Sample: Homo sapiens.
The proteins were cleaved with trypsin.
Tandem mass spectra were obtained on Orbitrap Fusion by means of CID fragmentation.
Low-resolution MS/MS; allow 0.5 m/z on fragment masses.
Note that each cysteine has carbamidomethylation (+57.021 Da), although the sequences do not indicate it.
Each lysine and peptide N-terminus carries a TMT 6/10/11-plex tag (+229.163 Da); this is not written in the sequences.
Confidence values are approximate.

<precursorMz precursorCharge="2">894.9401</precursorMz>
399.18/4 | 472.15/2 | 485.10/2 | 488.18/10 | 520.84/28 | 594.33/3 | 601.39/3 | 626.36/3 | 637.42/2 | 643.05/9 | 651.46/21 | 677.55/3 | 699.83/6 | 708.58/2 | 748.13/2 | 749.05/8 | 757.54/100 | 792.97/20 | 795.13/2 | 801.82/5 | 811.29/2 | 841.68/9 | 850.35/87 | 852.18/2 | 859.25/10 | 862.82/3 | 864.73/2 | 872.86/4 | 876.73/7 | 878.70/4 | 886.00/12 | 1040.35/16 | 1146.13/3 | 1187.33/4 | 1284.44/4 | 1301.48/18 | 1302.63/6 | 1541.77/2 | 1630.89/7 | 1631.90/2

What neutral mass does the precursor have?
In daltons, 1787.866, from (m/z − 1.00728) × 2.

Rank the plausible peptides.
GTVRPANDFNPDADA, 99%

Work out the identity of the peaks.
488.18	y(5)
520.84	b(8)^2+
594.33	b(9)^2+
626.36	b(4)-NH3
643.05	b(4)
651.46	y(12)^2+ or b(10)^2+
699.83	b(11)^2+
749.05	y(7)
757.54	b(12)^2+
792.97	b(13)^2+
811.29	b(6)
841.68	b(14)-NH3^2+ or b(14)-H2O^2+
850.35	b(14)^2+
886.00	precursor-H2O^2+
1040.35	b(8)
1146.13	y(11)
1187.33	b(9)
1301.48	b(10)
1302.63	b(10) iso1

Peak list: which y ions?
y5, y7 and y11.

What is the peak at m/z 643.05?
The signal at m/z 643.05 corresponds to b(4), namely the first 4 residues (GTVR), charge 1+.

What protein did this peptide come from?
Annexin A6 (ANXA6, P08133), residues 355 to 369.

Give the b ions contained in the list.
b4, b6, b8, b9, b10, b11, b12, b13 and b14.